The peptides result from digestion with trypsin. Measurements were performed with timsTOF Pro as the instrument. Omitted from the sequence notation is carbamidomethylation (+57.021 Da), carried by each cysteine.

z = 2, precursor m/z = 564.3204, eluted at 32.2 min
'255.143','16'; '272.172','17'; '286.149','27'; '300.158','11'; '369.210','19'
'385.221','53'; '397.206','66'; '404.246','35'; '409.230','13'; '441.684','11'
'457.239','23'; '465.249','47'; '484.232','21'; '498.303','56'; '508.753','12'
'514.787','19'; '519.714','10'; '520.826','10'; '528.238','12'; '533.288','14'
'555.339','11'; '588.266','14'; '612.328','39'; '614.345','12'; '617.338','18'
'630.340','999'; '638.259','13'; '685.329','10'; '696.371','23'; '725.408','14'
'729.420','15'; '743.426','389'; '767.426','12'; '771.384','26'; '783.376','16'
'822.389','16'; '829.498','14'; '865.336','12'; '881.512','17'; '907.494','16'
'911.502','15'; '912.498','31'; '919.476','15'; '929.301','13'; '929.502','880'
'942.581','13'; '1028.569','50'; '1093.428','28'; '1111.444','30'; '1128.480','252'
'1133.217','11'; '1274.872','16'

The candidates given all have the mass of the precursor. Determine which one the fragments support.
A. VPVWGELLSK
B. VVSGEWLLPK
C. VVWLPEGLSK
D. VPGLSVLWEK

Answer: C (VVWLPEGLSK). Matched ions (b and y): 2 for A, 4 for B, 10 for C and 2 for D.

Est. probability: 99%
Identified fragments:
404.25 → y4
533.29 → y5
630.34 → y6
743.43 → y7
929.50 → y8
465.25 → y8²⁺
1028.57 → y9
514.79 → y9²⁺
385.22 → b3
498.30 → b4
612.33 → y6-H2O
725.41 → y7-H2O
397.21 → int. LPEG
484.23 → int. PEGLS